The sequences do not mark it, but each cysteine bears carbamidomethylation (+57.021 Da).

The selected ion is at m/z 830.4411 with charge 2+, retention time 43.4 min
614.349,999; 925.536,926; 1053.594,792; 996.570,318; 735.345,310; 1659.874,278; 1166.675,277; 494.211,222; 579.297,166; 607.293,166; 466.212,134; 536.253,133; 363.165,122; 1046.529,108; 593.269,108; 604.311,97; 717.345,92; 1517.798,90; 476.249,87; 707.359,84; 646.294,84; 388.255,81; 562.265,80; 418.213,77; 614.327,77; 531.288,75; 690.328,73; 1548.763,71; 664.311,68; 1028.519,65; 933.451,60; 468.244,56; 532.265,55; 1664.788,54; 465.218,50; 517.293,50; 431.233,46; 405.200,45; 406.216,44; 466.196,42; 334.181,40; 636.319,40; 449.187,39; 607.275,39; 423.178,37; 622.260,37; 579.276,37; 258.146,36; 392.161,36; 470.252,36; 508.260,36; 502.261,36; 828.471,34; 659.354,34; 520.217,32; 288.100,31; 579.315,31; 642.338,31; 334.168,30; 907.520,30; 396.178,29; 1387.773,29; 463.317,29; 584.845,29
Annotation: [(388.255, "y3"), (517.293, "y4"), (614.349, "y5"), (828.471, "y7"), (925.536, "y8"), (996.570, "y9"), (1053.594, "y10"), (1166.675, "y11"), (1517.798, "y14"), (494.211, "b5"), (607.293, "b6"), (664.311, "b7"), (735.345, "b8"), (933.451, "b10"), (1046.529, "b11"), (258.146, "y2-NH3"), (907.520, "y8-H2O"), (646.294, "b7-H2O"), (717.345, "b8-H2O"), (1028.519, "b11-H2O"), (466.212, "a5"), (579.297, "a6"), (636.319, "a7"), (1659.874, "precursor"), (465.218, "int MGYL"), (468.244, "int PELQ")]
Candidate: AAMGYLGAPTIPELQK
Probability: 0.99
Mods: none; Formula: C75H122N18O22S; Calculated mass: 1658.8702 Da; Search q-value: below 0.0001; Source protein: Inosine-5'-monophosphate dehydrogenase (guaB, A0A0H3C768); Position in protein: 439-454; Protein's organism: Caulobacter vibrioides; Order not fixed by the main ion series: M3-Y5, L14-K16

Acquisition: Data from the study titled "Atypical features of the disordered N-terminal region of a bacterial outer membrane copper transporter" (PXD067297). Material from Caulobacter vibrioides NA1000 was analysed. Proteins were cut into peptides with trypsin. What were the spectra measured on? timsTOF Pro.